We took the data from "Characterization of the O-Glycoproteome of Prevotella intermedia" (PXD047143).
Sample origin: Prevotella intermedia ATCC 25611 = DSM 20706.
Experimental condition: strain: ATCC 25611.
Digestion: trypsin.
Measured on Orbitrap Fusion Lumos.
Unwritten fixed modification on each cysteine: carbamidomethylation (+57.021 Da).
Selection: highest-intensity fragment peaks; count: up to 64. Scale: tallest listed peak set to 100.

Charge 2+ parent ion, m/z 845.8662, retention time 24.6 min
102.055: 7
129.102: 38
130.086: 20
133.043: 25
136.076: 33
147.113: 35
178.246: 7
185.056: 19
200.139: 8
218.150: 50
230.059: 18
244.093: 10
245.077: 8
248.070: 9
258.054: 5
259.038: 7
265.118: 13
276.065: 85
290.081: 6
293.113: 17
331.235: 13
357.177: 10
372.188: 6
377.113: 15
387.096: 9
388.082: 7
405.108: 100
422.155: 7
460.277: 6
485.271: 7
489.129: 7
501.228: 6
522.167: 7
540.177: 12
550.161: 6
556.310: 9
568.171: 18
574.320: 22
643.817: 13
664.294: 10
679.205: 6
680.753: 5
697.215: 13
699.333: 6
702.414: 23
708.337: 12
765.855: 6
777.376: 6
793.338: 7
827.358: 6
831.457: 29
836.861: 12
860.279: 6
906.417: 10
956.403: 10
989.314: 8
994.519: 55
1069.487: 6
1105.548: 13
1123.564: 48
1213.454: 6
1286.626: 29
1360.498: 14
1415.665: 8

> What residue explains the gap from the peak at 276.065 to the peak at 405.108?
They sit 129.043 apart, and that matches glutamate (E) (residue mass 129.043).

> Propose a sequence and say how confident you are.
CDEYEYEKNEIAK
P(correct): 99%

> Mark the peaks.
  147.11 y1
  218.15 y2
  331.24 y3
  460.28 y4
  574.32 y5
  702.41 y6
  831.46 y7
  994.52 y8
  1123.56 y9
  1286.63 y10
  643.82 y10++
  1415.67 y11
  708.34 y11++
  765.86 y12++
  276.07 b2
  405.11 b3
  568.17 b4
  697.22 b5
  860.28 b6
  989.31 b7
  1360.50 b10
  680.75 b10++
  129.10 y1-H2O
  130.09 y1-NH3
  200.14 y2-H2O
  556.31 y5-H2O
  1105.55 y9-H2O
  699.33 y11-H2O++
  258.05 b2-H2O
  387.10 b3-H2O
  550.16 b4-H2O
  679.21 b5-H2O
  1213.45 b9-H2O
  133.04 a1
  248.07 a2
  377.11 a3
  540.18 a4
  836.86 precursor-H2O++
  244.09 NE internal
  245.08 DE internal
  265.12 EY-CO internal
  293.11 EY internal
  357.18 NEI internal
  372.19 EKN internal
  422.16 EYE internal
  485.27 KNEI internal
  501.23 EKNE internal
  102.06 immonium E
  136.08 immonium Y

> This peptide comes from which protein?
Uncharacterized protein (CTM46_08640, A0A2D3LLM4), residues 121 to 133; the same sequence is also encoded elsewhere (other genes: 9).

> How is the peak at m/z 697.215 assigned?
Peak at m/z 697.215, assigned b5: the first 5 residues (CDEYE), charge 1+.

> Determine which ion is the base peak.
The ion observed at m/z 405.108 is b3. It represents the first 3 residues (CDE), charge 1+.

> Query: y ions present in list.
y1, y2, y3, y4, y5, y6, y7, y8, y9, y10, y11 and y12.